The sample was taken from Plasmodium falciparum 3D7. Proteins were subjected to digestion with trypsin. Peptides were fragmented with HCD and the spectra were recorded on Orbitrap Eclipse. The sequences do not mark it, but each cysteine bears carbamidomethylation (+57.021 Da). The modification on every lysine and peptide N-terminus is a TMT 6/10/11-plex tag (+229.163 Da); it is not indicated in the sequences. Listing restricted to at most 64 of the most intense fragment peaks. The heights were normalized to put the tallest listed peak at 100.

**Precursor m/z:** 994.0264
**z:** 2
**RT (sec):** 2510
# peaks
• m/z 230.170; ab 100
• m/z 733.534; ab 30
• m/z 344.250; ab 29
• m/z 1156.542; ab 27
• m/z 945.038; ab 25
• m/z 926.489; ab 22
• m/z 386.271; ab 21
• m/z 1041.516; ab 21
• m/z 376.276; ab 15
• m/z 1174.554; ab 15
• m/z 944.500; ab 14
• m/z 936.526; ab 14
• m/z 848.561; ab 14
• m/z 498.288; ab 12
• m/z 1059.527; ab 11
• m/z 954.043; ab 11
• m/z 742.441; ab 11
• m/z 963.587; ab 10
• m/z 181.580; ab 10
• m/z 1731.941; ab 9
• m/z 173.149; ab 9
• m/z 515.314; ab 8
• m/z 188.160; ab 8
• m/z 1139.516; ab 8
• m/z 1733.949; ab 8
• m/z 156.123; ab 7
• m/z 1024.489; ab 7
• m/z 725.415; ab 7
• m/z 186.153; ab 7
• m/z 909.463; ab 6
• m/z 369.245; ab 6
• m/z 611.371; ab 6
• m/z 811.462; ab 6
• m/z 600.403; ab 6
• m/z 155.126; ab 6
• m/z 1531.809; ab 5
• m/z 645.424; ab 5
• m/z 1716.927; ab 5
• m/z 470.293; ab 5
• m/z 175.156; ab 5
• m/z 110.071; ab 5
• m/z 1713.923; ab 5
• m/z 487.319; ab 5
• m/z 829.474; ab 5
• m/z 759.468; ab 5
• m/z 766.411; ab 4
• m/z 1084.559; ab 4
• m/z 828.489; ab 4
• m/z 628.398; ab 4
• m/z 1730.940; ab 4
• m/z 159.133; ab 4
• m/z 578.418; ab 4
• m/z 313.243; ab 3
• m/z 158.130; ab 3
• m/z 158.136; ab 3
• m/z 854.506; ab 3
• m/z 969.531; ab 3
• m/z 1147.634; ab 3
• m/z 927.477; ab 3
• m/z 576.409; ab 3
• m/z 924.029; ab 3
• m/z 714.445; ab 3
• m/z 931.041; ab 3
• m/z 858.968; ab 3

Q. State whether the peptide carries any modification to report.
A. Reportable modification: yes; phosphorylation on S5.

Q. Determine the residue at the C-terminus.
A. Lysine (K).

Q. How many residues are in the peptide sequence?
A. The peptide is 10 residues long.

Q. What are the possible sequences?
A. RELNS[+79.9663]DDDKK (99%)

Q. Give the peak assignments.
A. 230.170 -> intact tag, 733.534 -> y2+, 1156.542 -> b8-H3PO4+, 945.038 -> p-H3PO4++, 926.489 -> b6-H3PO4+, 386.271 -> b1+, 1041.516 -> b7-H3PO4+, 376.276 -> y1+, 848.561 -> y3+, 498.288 -> b2-NH3+, 742.441 -> b4+, 963.587 -> y4+, 515.314 -> b2+, 725.415 -> b4-NH3+, 611.371 -> b3-NH3+, 811.462 -> b5-H3PO4+, 600.403 -> a3+, 487.319 -> a2+, 628.398 -> b3+, 1147.634 -> y6-H3PO4+, 714.445 -> a4+

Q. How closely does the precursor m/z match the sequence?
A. The error is -0.5 ppm, given a calculated m/z of 994.0269.

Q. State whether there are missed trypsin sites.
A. The peptide has 2, after R1 and K9.

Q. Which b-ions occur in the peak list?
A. b1, b2, b3 and b4.

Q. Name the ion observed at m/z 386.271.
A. m/z 386.271 is assigned as b1+, that is, the first residue (R), charge 1+.